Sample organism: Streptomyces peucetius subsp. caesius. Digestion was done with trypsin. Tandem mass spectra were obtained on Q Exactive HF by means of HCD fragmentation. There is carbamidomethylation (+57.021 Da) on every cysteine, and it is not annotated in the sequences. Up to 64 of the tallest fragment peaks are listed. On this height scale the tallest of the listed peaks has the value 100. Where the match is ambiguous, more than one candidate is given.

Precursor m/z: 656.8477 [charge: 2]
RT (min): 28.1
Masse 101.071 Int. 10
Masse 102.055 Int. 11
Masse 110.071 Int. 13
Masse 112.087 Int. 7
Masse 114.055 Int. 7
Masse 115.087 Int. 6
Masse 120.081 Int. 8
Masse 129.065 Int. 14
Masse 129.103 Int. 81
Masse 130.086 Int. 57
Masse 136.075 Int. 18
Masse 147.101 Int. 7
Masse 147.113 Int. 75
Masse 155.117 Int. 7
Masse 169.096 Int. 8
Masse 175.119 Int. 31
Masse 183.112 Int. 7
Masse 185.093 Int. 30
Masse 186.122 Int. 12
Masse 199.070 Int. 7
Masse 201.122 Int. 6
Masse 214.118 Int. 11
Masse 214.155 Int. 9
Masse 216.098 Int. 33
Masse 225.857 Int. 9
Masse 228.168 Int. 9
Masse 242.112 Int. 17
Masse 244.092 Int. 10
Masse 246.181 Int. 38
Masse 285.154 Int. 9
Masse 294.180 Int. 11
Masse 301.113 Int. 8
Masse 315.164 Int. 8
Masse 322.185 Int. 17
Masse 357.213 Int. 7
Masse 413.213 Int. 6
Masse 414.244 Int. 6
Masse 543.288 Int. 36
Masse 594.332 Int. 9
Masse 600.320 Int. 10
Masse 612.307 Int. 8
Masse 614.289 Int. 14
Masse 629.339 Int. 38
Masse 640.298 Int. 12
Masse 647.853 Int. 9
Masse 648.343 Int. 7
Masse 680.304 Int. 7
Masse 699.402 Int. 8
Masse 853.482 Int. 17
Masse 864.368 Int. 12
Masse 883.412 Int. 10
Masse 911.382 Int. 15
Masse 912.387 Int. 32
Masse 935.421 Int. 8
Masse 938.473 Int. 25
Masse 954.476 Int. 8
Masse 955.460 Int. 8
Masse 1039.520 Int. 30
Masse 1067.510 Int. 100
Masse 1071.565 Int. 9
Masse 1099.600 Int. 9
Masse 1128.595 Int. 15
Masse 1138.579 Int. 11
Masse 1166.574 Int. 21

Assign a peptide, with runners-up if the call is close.
[Acetyl]-AAGSERPLNEVK
Estimated probability: 99%

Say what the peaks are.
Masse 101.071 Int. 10 [internal AG-CO]
Masse 102.055 Int. 11 [imm E]
Masse 110.071 Int. 13 [?]
Masse 112.087 Int. 7 [imm R-NH3]
Masse 114.055 Int. 7 [b1]
Masse 115.087 Int. 6 [?]
Masse 120.081 Int. 8 [?]
Masse 129.065 Int. 14 [internal AG]
Masse 129.103 Int. 81 [y1-H2O]
Masse 130.086 Int. 57 [y1-NH3]
Masse 136.075 Int. 18 [?]
Masse 147.101 Int. 7 [?]
Masse 147.113 Int. 75 [y1]
Masse 155.117 Int. 7 [?]
Masse 169.096 Int. 8 [?]
Masse 175.119 Int. 31 [?]
Masse 183.112 Int. 7 [?]
Masse 185.093 Int. 30 [b2]
Masse 186.122 Int. 12 [?]
Masse 199.070 Int. 7 [?]
Masse 201.122 Int. 6 [?]
Masse 214.118 Int. 11 [a3]
Masse 214.155 Int. 9 [?]
Masse 216.098 Int. 33 [internal AGS]
Masse 225.857 Int. 9 [?]
Masse 228.168 Int. 9 [?]
Masse 242.112 Int. 17 [b3]
Masse 244.092 Int. 10 [internal NE]
Masse 246.181 Int. 38 [y2]
Masse 285.154 Int. 9 [?]
Masse 294.180 Int. 11 [?]
Masse 301.113 Int. 8 [?]
Masse 315.164 Int. 8 [?]
Masse 322.185 Int. 17 [?]
Masse 357.213 Int. 7 [y3-H2O]
Masse 413.213 Int. 6 [?]
Masse 414.244 Int. 6 [?]
Masse 543.288 Int. 36 [?]
Masse 594.332 Int. 9 [?]
Masse 600.320 Int. 10 [y11(2+)]
Masse 612.307 Int. 8 [?]
Masse 614.289 Int. 14 [b6]
Masse 629.339 Int. 38 [?]
Masse 640.298 Int. 12 [?]
Masse 647.853 Int. 9 [?]
Masse 648.343 Int. 7 [?]
Masse 680.304 Int. 7 [?]
Masse 699.402 Int. 8 [y6]
Masse 853.482 Int. 17 [?]
Masse 864.368 Int. 12 [?]
Masse 883.412 Int. 10 [?]
Masse 911.382 Int. 15 [?]
Masse 912.387 Int. 32 [?]
Masse 935.421 Int. 8 [?]
Masse 938.473 Int. 25 [b9]
Masse 954.476 Int. 8 [?]
Masse 955.460 Int. 8 [?]
Masse 1039.520 Int. 30 [a10]
Masse 1067.510 Int. 100 [b10]
Masse 1071.565 Int. 9 [y9]
Masse 1099.600 Int. 9 [?]
Masse 1128.595 Int. 15 [y10]
Masse 1138.579 Int. 11 [a11]
Masse 1166.574 Int. 21 [b11]

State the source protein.
Helix-turn-helix domain-containing protein (OGH68_20745, A0ABY6IBR2), residues 2 to 13.

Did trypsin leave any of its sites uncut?
None were missed.

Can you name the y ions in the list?
y1, y2, y6, y9, y10 and y11.

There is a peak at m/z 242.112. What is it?
The peak at m/z 242.112 is assigned to b3, which represents the first 3 residues (AAG), charge 1+.